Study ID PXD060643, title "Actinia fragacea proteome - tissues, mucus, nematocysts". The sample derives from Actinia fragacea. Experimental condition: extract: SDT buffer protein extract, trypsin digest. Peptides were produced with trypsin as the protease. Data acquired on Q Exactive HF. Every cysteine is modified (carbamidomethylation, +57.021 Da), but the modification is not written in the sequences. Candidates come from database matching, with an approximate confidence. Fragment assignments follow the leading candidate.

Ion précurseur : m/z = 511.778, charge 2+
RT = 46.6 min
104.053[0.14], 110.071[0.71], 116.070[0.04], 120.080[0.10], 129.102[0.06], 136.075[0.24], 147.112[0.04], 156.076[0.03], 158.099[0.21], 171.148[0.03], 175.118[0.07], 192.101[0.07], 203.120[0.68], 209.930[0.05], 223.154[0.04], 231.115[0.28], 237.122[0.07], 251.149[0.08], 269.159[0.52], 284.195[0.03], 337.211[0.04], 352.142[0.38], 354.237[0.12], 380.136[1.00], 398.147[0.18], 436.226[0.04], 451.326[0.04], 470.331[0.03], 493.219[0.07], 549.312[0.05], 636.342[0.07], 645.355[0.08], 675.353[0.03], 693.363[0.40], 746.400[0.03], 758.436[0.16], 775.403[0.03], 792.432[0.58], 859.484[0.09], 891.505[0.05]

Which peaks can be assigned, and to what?
175.118 [y(1)], 436.226 [y(3)], 549.312 [y(4)], 636.342 [y(5)], 693.363 [y(6)], 792.432 [y(7)], 891.505 [y(8)], 231.115 [b(2)], 675.353 [y(6)-H2O], 775.403 [y(7)-NH3], 203.120 [a(2)], 104.053 [immonium M], 120.080 [immonium F]

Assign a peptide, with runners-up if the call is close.
MVVGSLFNR
Estimated probability: 99%
Alternative assignments: none found